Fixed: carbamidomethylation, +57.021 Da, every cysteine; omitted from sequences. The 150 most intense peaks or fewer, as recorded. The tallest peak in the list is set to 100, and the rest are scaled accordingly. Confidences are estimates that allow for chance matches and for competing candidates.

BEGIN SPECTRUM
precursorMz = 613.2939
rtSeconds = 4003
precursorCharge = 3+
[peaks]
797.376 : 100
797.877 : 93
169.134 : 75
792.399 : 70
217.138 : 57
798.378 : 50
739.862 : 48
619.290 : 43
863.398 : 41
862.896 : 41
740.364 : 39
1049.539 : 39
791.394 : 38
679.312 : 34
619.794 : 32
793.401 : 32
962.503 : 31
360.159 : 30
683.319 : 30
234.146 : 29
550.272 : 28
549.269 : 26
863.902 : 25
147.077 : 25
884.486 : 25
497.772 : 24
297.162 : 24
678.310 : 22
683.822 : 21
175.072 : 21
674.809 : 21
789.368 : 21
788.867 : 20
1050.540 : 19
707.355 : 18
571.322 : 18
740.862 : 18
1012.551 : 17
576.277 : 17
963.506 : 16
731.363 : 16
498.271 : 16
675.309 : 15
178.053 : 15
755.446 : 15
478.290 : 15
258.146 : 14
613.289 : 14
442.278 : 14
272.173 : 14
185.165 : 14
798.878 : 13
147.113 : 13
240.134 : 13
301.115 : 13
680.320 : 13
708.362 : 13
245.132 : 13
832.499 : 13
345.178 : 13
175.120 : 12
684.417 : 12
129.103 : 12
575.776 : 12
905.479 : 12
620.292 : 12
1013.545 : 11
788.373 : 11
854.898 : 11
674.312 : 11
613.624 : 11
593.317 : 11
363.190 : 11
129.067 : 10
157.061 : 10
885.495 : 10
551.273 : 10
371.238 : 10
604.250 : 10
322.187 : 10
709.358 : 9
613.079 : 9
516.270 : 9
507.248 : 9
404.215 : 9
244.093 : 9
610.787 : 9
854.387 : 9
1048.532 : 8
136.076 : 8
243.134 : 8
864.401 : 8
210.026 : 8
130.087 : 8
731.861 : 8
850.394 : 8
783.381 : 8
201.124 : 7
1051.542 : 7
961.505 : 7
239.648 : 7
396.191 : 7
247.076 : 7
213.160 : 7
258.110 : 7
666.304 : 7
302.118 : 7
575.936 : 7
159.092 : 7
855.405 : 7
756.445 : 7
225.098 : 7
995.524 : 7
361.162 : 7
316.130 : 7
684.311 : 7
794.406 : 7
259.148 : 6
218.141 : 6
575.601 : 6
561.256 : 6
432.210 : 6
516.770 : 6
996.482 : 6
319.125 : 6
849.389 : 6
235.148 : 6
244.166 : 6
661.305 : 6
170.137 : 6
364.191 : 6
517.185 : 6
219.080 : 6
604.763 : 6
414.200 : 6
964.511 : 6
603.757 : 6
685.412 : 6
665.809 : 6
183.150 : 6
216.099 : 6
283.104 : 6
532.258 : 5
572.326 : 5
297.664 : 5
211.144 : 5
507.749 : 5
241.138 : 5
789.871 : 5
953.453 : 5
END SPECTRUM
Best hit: LMDLQSHFGTDDRFR
Posterior probability: 99%
Runners-up: none
Mods: none | Mass error: +1.2 ppm | Explained intensity: 42% | Source protein: Nucleolar protein 8 (NOL8, Q76FK4) | Position in protein: 866-880 | Protein's organism: Homo sapiens | Measured neutral mass: 1836.860 Da | Stretches of unproven order: F8-D11
Peak annotations:
175.120,y1
322.187,y2
478.290,y3
239.648,y3^2
593.317,y4
297.162,y4^2
507.248,y8^2
575.776,y9^2
619.290,y10^2
683.319,y11^2
739.862,y12^2
797.376,y13^2
862.896,y14^2
575.601,y14^3
245.132,b2
360.159,b3
396.191,y6-18^2
849.389,y7-17
674.312,y11-18^2
674.809,y11-17^2
788.373,y13-18^2
788.867,y13-17^2
854.387,y14-17^2
217.138,a2
218.141,a2+i
297.664,y4^2+i
361.162,b3+i
507.749,y8^2+i
575.936,y14^3+i
576.277,y9^2+i
619.794,y10^2+i
620.292,y10^2+2i
675.309,y11-17^2+i
683.822,y11^2+i
740.364,y12^2+i
740.862,y12^2+2i
789.368,y13-17^2+i
789.871,y13-17^2+2i
797.877,y13^2+i
798.378,y13^2+2i
798.878,y13^2+3i
863.398,y14^2+i
863.902,y14^2+2i
864.401,y14^2+3i

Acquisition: The biological material was derived from Homo sapiens. The sample: treatment: SP1 motif DNA; method: label-free; reduction/alkylation: DTT and iodoacetamide. Protein digestion was performed with trypsin. The method of fragmentation was HCD.